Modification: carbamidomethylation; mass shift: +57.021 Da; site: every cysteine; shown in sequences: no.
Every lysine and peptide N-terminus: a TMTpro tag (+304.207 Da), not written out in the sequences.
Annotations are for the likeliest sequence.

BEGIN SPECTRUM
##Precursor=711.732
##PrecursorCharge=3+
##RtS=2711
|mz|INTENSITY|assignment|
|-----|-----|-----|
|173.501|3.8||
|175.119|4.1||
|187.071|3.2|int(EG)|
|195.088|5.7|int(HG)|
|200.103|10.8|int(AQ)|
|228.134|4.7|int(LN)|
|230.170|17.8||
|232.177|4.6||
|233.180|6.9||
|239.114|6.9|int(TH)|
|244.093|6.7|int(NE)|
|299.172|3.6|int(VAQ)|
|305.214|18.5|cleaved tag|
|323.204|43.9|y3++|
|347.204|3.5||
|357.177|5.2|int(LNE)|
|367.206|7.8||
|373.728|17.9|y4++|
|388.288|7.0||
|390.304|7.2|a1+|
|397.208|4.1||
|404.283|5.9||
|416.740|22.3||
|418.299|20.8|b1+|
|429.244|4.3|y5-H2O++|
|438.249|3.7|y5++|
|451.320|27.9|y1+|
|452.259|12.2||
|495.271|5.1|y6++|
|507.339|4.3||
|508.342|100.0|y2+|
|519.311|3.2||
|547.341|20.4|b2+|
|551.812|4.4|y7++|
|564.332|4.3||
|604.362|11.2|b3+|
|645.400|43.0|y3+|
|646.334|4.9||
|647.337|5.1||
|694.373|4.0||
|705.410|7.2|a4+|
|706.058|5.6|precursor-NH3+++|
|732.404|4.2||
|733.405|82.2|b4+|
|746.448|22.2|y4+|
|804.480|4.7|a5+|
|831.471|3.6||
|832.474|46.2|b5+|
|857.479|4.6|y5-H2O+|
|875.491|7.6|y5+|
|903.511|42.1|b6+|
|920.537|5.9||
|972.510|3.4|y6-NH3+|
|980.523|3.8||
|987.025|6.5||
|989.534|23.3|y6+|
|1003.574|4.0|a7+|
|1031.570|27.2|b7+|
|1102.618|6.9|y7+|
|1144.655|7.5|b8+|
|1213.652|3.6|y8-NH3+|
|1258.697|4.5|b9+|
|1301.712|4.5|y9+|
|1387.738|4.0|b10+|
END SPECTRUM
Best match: LEGEVAQLNETHGK (confident, 99%)
Mods: only the fixed ones
Calculated mass: 2132.1723 Da
Explained intensity: 82%
Bonds covered: 13 of 13
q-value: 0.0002
Protein match: Family with sequence similarity 184, member A (Fam184a, A0A8I5ZS46)
Neutral mass: 2132.174 Da
Residues the ladder does not order: none

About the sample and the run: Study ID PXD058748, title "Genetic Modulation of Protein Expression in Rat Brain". Sample source (organism): Rattus norvegicus. Sample conditions: material: whole brain. The enzyme used for digestion was trypsin. The measurements used Orbitrap Fusion as the mass spectrometer and HCD for fragmentation.